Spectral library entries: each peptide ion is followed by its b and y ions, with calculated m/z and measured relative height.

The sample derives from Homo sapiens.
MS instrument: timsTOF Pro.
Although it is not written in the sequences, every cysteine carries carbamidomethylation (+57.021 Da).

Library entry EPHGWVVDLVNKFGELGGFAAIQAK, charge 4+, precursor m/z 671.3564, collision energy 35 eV
346.21 | 100 [y3]
403.20 | 85 [b7++]
403.23 | 8 [y8++]
459.29 | 71 [y4]
530.33 | 44 [y5]
601.37 | 8 [y6]
706.33 | 64 [b6]
748.44 | 36 [y7]
805.46 | 31 [y8]
862.48 | 65 [y9]
920.43 | 63 [b8]
1132.58 | 10 [b10]
1161.63 | 53 [y12]
1374.72 | 26 [b12]

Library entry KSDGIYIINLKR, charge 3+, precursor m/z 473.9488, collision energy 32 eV
303.21 | 60 [y2]
378.76 | 70 [y6++]
388.18 | 49 [b4]
416.30 | 33 [y3]
501.27 | 61 [b5]
530.34 | 100 [y4]
643.42 | 85 [y5]
664.33 | 47 [b6]
756.51 | 43 [y6]
777.41 | 20 [b7]
919.57 | 18 [y7]
1204.70 | 27 [y10]

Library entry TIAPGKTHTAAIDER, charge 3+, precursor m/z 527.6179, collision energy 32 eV
286.18 | 42 [b3]
304.16 | 74 [y2]
525.29 | 18 [b11++]
599.81 | 75 [y11++]
603.31 | 76 [y5]
674.35 | 51 [y6]
683.86 | 61 [y13++]
775.39 | 49 [y7]
912.45 | 43 [y8]
1013.50 | 100 [y9]
1198.62 | 31 [y11]

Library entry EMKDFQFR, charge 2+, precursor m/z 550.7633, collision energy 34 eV
322.19 | 68 [y2]
450.25 | 75 [y3]
504.21 | 53 [b4]
597.31 | 87 [y4]
712.34 | 100 [y5]
779.34 | 71 [b6]
840.44 | 72 [y6]

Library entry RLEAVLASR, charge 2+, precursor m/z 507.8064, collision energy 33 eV
446.27 | 61 [y4]
470.27 | 50 [b4]
569.34 | 48 [b5]
616.38 | 61 [y6]
682.42 | 54 [b6]
745.42 | 100 [y7]
753.46 | 63 [b7]
840.49 | 88 [b8]
858.50 | 68 [y8]

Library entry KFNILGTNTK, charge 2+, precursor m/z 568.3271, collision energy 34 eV
362.20 | 86 [y3]
390.21 | 85 [b3]
463.25 | 58 [y4]
503.30 | 50 [b4]
520.27 | 100 [y5]
633.36 | 53 [y6]
673.40 | 41 [b6]
746.44 | 33 [y7]
774.45 | 17 [b7]
860.48 | 62 [y8]
1007.55 | 36 [y9]

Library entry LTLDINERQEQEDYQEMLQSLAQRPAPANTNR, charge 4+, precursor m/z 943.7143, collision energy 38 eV
215.14 | 37 [b2]
443.25 | 24 [b4]
556.33 | 3 [b5]
598.32 | 100 [y11++]
606.81 | 26 [b10++]
670.38 | 38 [b6]
670.84 | 29 [b11++]
672.34 | 34 [y6]
698.38 | 41 [y13++]
735.37 | 59 [b12++]
743.38 | 6 [y7]
762.41 | 41 [y14++]
792.88 | 20 [b13++]
799.42 | 18 [b7]
818.95 | 30 [y15++]
840.43 | 8 [y8]
874.41 | 27 [b14++]
884.47 | 49 [y16++]
938.44 | 30 [b15++]
948.99 | 32 [y17++]
1002.96 | 24 [b16++]
1013.02 | 15 [y18++]
1068.48 | 25 [b17++]
1083.58 | 6 [b9]
1094.55 | 18 [y19++]
1125.02 | 27 [b18++]
1152.06 | 26 [y20++]
1189.05 | 21 [b19++]
1212.62 | 6 [b10]
1216.58 | 15 [y21++]
1324.63 | 32 [b22++]

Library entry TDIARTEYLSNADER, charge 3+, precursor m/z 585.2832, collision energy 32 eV
304.16 | 64 [y2]
490.23 | 58 [y4]
604.27 | 94 [y5]
658.35 | 40 [b6]
691.30 | 54 [y6]
712.84 | 100 [y12++]
769.38 | 64 [y13++]
787.39 | 90 [b7]
804.38 | 55 [y7]
826.90 | 80 [y14++]
950.46 | 86 [b8]

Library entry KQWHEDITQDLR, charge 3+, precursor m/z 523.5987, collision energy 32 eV
288.20 | 65 [y2]
403.23 | 100 [y3]
412.69 | 78 [b6++]
632.34 | 52 [y5]
656.82 | 90 [y10++]
709.34 | 46 [b5]
745.42 | 63 [y6]
824.37 | 31 [b6]
860.45 | 74 [y7]

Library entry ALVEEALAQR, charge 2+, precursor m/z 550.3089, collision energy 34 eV
303.18 | 69 [y2]
374.21 | 32 [y3]
413.24 | 60 [b4]
487.30 | 52 [y4]
558.34 | 65 [y5]
687.38 | 100 [y6]
816.42 | 81 [y7]
915.49 | 36 [y8]